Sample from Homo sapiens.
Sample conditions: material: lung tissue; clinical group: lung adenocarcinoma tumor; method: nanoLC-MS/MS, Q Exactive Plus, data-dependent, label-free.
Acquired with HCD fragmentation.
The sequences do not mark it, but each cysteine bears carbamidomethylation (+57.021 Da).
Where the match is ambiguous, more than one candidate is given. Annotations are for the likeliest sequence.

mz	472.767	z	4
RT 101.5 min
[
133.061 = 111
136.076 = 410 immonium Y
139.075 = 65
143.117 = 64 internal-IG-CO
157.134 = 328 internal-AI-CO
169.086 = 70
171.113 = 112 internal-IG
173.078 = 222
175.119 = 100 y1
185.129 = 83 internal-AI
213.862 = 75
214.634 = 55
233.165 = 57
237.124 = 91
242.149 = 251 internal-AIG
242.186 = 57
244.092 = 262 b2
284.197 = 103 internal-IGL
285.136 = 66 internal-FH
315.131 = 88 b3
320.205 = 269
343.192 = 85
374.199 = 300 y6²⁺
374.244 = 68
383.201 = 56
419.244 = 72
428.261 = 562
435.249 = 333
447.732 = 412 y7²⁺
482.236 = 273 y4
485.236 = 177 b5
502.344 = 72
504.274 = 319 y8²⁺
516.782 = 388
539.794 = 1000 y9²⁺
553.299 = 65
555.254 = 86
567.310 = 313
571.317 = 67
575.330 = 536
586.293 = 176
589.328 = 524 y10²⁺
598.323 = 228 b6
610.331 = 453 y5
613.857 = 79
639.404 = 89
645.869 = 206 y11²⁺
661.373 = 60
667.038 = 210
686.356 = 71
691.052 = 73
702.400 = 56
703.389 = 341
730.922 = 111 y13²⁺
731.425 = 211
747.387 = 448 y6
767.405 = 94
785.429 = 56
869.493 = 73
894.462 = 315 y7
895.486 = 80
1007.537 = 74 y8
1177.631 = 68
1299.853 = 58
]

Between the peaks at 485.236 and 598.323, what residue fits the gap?
The spacing of 113.087 matches leucine or isoleucine (L/I), whose residue mass is 113.084.

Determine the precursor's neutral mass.
It comes to 1887.039 Da, via (m/z − 1.00728) × 4.

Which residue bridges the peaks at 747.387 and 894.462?
The gap is 147.075, which matches phenylalanine (F), residue mass 147.068.

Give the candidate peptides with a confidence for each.
DQAIGLLVAIFHKYSGR [99%]

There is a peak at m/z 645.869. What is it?
Ion y11²⁺ is the peak at m/z 645.869: the last 11 residues (LVAIFHKYSGR), charge 2+.

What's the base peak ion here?
That peak, m/z 539.794, is y9²⁺: the last 9 residues (AIFHKYSGR), charge 2+.

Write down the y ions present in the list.
y1, y4, y5, y6, y7, y8, y9, y10, y11 and y13.

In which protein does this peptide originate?
Protein S100-A6 (S100A6, P06703), residues 6 to 22.